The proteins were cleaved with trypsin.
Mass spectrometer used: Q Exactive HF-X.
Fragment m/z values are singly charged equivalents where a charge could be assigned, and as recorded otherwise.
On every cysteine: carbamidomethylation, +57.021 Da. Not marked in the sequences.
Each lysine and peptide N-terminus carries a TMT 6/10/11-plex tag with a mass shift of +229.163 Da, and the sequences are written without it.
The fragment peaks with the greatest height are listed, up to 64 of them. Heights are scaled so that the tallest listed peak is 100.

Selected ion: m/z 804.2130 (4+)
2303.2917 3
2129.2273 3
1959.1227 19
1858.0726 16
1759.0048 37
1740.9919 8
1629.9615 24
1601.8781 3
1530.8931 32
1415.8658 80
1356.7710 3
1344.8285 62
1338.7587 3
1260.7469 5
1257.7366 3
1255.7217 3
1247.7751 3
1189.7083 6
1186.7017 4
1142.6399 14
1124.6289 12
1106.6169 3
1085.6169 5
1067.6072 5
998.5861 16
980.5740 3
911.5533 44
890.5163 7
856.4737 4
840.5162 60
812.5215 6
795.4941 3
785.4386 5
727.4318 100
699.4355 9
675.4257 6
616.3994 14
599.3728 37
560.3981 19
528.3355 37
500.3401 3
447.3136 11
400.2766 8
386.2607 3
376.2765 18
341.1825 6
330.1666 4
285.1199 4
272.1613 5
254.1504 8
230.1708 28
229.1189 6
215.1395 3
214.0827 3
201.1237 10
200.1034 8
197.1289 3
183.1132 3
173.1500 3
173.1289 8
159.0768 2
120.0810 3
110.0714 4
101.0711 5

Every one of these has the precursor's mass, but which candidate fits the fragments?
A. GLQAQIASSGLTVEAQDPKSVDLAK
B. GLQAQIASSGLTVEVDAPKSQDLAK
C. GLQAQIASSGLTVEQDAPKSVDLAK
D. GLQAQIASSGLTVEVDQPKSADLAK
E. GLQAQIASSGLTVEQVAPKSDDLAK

The answer is B.

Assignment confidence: near certain
Marked peaks:
mz,ion
727.4318,b5
1415.8658,y9
1344.8285,y8
840.5162,b6
911.5533,b7
599.3728,b4
528.3355,b3
1759.0048,y12
1530.8931,y10
230.1708,tag ion
1629.9615,y11
560.3981,y3
1959.1227,y14
376.2765,y1
1858.0726,y13
998.5861,b8
1142.6399,b10
1124.6289,b10-H2O
447.3136,y2
201.1237,internal TV
699.4355,y9-H2O++
254.1504,internal IAS-H2O
200.1034,internal QA
173.1289,internal TV-CO
400.2766,b2
1740.9919,y12-H2O
890.5163,y6
812.5215,a6
675.4257,y4
229.1189,internal VE
785.4386,internal PKSQD
101.0711,immonium Q
272.1613,internal IAS
1067.6072,b9-H2O
1085.6169,b9
330.1666,internal TVE
1247.7751,y7
1255.7217,b11
2129.2273,y16
197.1289,internal LT-H2O
1356.7710,b12
500.3401,a3
980.5740,b8-H2O
2303.2917,y18
183.1132,internal TV-H2O
1338.7587,b12-H2O
215.1395,internal LT
159.0768,internal AS